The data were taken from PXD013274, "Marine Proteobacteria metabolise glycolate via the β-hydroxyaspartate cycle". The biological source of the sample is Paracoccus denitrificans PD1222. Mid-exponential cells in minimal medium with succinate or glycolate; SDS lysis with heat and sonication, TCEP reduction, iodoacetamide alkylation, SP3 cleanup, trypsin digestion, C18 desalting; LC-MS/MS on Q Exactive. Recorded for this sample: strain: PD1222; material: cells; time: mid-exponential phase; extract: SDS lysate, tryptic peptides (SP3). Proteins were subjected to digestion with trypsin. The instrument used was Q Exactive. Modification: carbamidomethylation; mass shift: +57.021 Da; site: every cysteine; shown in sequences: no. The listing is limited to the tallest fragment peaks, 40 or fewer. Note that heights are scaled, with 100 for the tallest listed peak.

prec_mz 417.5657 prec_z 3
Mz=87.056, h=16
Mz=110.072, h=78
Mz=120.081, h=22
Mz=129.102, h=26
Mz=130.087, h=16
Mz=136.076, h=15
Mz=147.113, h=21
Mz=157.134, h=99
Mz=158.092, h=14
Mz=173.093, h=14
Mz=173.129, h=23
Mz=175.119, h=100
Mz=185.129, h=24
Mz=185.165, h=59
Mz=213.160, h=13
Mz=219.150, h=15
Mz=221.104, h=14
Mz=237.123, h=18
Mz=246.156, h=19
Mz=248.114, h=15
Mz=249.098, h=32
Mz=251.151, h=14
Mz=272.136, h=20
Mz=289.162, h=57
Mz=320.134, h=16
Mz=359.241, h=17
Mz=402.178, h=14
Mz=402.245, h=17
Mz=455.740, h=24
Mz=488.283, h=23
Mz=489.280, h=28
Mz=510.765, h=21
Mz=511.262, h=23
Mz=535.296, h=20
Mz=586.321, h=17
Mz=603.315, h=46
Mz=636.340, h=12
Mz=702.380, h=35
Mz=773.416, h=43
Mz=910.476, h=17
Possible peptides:
1) LVQHAVDELAR, probability 0.99
PTMs: none | Molecular formula: C54H91N17O17 | Protein match: Lipid A ABC exporter family, fused ATPase and inner membrane subunits (Pden_2002, A1B3K0) | Location: 526-536 | Taxon: Paracoccus denitrificans | Order not shown by the fragments: L1-V2
Fragment assignments:
Mz=87.056, h=16, id=unassigned
Mz=110.072, h=78, id=H immonium
Mz=120.081, h=22, id=unassigned
Mz=129.102, h=26, id=unassigned
Mz=130.087, h=16, id=unassigned
Mz=136.076, h=15, id=unassigned
Mz=147.113, h=21, id=unassigned
Mz=157.134, h=99, id=internal LA-CO
Mz=158.092, h=14, id=y1-NH3
Mz=173.093, h=14, id=unassigned
Mz=173.129, h=23, id=unassigned
Mz=175.119, h=100, id=y1
Mz=185.129, h=24, id=internal LA
Mz=185.165, h=59, id=a2
Mz=213.160, h=13, id=b2
Mz=219.150, h=15, id=unassigned
Mz=221.104, h=14, id=unassigned
Mz=237.123, h=18, id=unassigned
Mz=246.156, h=19, id=y2
Mz=248.114, h=15, id=unassigned
Mz=249.098, h=32, id=unassigned
Mz=251.151, h=14, id=unassigned
Mz=272.136, h=20, id=unassigned
Mz=289.162, h=57, id=unassigned
Mz=320.134, h=16, id=unassigned
Mz=359.241, h=17, id=y3
Mz=402.178, h=14, id=unassigned
Mz=402.245, h=17, id=unassigned
Mz=455.740, h=24, id=y8^2
Mz=488.283, h=23, id=y4
Mz=489.280, h=28, id=unassigned
Mz=510.765, h=21, id=y9-H2O^2
Mz=511.262, h=23, id=y9-NH3^2
Mz=535.296, h=20, id=unassigned
Mz=586.321, h=17, id=unassigned
Mz=603.315, h=46, id=y5
Mz=636.340, h=12, id=unassigned
Mz=702.380, h=35, id=y6
Mz=773.416, h=43, id=y7
Mz=910.476, h=17, id=y8